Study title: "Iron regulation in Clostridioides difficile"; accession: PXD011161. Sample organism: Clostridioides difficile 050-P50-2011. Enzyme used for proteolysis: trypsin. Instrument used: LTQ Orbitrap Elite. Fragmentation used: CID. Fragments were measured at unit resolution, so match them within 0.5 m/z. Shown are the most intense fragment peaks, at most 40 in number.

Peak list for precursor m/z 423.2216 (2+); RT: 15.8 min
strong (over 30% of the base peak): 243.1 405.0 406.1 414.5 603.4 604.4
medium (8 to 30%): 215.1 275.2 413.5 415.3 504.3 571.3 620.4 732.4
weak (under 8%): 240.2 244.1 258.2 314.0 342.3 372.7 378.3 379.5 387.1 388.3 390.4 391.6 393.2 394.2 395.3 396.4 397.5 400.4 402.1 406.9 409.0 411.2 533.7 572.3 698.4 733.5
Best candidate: IEVNDQK (very strong, 99%)
Mods: none | Molecular formula: C35H60N10O14 | Mass error: -0.5 ppm | Intensity explained: 60% | Bonds covered: 4 of 6 | Source protein: Cysteine--tRNA ligase (cysS, Q18CD5) | Protein positions: 167-173 | Species: Clostridioides difficile | Observed mass: 844.429 Da | Residues whose order the peaks leave open: N4-D5, Q6-K7
Fragment assignments:
* 215.1 = a2
* 243.1 = b2
* 258.2 = y2-17
* 275.2 = y2
* 342.3 = b3
* 414.5 = prec-18^2
* 504.3 = y4
* 571.3 = b5
* 572.3 = b5 isotope
* 603.4 = y5
* 604.4 = y5 isotope
* 732.4 = y6
* 733.5 = y6 isotope